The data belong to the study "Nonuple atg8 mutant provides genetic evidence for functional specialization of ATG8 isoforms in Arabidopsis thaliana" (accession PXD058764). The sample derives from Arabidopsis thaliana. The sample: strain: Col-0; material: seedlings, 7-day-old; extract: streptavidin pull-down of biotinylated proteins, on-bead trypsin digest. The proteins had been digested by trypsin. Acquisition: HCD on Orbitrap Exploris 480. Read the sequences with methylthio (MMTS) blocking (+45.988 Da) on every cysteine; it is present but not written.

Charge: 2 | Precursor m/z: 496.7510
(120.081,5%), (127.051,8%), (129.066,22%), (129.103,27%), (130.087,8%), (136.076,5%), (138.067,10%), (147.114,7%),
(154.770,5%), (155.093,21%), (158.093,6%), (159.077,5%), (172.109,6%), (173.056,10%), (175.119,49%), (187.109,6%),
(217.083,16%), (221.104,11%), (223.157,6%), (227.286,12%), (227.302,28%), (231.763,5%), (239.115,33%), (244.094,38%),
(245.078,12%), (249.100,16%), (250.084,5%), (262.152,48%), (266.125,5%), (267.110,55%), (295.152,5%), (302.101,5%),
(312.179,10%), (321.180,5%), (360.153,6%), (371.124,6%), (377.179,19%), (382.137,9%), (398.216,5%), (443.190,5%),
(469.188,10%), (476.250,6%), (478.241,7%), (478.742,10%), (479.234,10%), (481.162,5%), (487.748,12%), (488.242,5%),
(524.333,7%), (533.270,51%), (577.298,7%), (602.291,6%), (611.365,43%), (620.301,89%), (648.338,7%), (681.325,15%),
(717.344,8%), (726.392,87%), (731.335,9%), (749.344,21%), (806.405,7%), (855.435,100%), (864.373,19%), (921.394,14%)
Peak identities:
  158.093 y1-NH3
  175.119 y1
  217.083 ED-CO internal
  239.115 a2
  245.078 ED internal
  249.100 b2-H2O
  267.110 b2
  295.152 y2-NH3
  312.179 y2
  382.137 b3
  487.748 p-H2O++
  488.242 p-NH3++
  524.333 y4
  611.365 y5
  681.325 b6
  726.392 y6
  855.435 y7
Peptide: HEDSLVHR (99%)
Monoisotopic mass: 991.4835 Da
Intensity explained: 43%
Backbone bonds with an ion: 6 of 7
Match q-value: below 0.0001